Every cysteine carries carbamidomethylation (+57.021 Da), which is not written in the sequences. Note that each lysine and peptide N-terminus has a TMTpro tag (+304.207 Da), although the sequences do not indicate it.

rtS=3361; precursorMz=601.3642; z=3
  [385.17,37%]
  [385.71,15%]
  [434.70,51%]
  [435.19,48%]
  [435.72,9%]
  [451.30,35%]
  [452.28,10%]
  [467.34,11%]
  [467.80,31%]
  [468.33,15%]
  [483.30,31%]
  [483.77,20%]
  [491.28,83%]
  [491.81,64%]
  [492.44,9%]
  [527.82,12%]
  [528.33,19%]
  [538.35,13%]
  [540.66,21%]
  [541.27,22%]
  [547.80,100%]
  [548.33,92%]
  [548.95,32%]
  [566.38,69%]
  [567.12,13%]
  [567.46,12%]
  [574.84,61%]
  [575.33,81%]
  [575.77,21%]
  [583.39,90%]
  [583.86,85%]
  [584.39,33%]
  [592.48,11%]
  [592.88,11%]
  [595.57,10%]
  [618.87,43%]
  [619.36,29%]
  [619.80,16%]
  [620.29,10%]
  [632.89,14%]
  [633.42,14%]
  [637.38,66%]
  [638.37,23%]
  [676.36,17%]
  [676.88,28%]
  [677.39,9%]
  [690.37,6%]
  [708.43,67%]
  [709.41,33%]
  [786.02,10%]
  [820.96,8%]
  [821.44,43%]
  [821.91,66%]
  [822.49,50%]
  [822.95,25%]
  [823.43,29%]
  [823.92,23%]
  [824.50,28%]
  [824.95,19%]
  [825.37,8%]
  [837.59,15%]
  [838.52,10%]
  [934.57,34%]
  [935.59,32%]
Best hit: QAQHVLIAADK [high, 99%]
Modified residues: only the fixed ones | Intensity explained: 39% | Bonds covered: 6 of 10 | From protein: Glycerate kinase (KY5_6775, A0A291QK16) | Protein positions: 13-23 | Protein's organism: Streptomyces formicae | Stretches of unproven order: Q1-V5
Ions assigned:
ion	m/z
b5 2+	434.70
y1	451.30
y1 M+1	452.28
y6 2+	467.80
b6 2+	491.28
b7 2+	547.80
y2	566.38
b8 2+	583.39
precursor-H2O 3+	595.57
b9 2+	618.87
y3	637.38
y3 M+1	638.37
b10 2+ or y10-H2O 2+	676.36
y4-H2O	690.37
y4	708.43
y4 M+1	709.41
y5	821.44
y6	934.57

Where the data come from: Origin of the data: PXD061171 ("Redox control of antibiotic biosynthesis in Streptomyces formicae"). Organism(s): Streptomyces formicae. The sample: material: whole-cell biomass; medium: SFM agar; time: 5 days growth. Proteins were digested with trypsin. MS/MS on Orbitrap Eclipse, fragmentation by CID. Low-resolution MS/MS; allow 0.5 m/z on fragment masses.